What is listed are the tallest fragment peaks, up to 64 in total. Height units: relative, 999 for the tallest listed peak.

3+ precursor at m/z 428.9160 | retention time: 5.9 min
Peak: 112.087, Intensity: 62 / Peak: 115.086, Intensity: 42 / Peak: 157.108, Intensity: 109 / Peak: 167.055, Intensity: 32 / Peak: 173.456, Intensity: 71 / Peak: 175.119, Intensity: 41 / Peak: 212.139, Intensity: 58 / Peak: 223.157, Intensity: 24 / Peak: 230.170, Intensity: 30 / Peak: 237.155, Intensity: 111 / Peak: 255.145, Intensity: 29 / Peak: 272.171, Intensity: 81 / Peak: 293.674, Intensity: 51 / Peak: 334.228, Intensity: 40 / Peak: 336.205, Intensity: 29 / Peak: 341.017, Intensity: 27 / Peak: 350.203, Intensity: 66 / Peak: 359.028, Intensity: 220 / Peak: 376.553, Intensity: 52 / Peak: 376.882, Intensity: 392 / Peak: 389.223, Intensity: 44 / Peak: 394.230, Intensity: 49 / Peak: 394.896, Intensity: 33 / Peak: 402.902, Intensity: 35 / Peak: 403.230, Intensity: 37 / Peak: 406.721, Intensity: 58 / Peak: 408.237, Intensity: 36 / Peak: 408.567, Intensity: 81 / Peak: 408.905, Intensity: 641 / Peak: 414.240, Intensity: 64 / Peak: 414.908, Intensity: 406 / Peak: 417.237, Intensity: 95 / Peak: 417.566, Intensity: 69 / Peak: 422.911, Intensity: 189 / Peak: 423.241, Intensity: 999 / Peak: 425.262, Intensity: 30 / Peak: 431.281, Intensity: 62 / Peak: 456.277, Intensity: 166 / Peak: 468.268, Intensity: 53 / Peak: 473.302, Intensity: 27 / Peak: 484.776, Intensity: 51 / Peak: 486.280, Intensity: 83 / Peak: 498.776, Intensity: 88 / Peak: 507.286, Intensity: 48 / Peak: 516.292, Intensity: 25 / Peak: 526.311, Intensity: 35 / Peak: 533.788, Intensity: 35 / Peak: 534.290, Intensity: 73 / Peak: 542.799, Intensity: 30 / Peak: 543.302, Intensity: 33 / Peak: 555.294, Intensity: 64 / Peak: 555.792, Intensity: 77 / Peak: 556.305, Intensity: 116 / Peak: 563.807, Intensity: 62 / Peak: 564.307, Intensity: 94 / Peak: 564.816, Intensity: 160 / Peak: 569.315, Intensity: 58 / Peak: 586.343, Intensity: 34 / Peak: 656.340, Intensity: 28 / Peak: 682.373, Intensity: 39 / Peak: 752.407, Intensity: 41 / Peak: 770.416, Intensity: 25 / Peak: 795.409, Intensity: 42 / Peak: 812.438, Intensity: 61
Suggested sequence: [TMT6plex]-SRPETGRPR
Conf.: 65%
Other contenders: other, probability 35%
Measured neutral mass: 1283.726 Da
Peaks accounted for: 112.087 imm R-NH3, 157.108 y1-H2O, 175.119 y1, 230.170 tag ion, 237.155 b2^2+, 255.145 y2-NH3, 272.171 y2, 293.674 y5^2+, 350.203 b4^2+, 406.721 y7^2+, 422.911 p-H2O^3+, 423.241 p-NH3^3+, 456.277 b2-NH3, 468.268 y4-NH3, 473.302 b2, 484.776 y8^2+, 498.776 b7-NH3^2+, 507.286 b7^2+, 569.315 y5-NH3, 586.343 y5, 682.373 b4-NH3, 795.409 y7-NH3, 812.438 y7

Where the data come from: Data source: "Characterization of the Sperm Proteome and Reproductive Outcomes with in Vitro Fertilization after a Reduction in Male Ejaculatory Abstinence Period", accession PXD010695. Taxonomy: Homo sapiens. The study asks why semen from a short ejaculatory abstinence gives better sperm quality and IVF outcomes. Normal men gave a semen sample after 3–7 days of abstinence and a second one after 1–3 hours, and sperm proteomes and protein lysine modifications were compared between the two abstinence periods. Recorded for this sample: material: sperm from semen; clinical group: normal. Proteins were digested with trypsin. Acquisition: HCD on Orbitrap Fusion.